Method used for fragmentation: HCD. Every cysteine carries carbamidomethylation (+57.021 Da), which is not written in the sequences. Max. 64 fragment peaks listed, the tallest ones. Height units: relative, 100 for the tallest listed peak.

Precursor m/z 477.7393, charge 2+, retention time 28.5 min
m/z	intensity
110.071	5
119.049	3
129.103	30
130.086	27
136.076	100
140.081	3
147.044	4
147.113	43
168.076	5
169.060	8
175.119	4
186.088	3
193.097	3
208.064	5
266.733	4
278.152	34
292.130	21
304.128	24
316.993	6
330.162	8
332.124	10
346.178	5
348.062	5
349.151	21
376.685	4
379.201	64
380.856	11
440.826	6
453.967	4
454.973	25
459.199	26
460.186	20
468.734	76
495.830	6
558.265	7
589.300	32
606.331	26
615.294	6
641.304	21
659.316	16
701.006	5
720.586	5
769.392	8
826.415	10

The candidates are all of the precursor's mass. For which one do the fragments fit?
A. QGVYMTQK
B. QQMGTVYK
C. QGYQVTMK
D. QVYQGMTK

Option: C; peptide: QGYQVTMK. b and y ions matched: 4 for A, 2 for B, 8 for C and 3 for D.

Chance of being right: 0.99
Fragment annotation: 129.103 is y1-18, 130.086 is y1-17, 136.076 is immonium Y, 147.113 is y1, 168.076 is b2-18, 169.060 is b2-17, 186.088 is b2, 278.152 is y2, 292.130 is internal YQ, 332.124 is b3-17, 349.151 is b3, 376.685 is y6-17(2+), 379.201 is y3, 459.199 is b4-18, 460.186 is b4-17, 468.734 is p-18(2+), 558.265 is b5-18, 589.300 is y5-17, 606.331 is y5, 659.316 is b6-18, 769.392 is y6, 826.415 is y7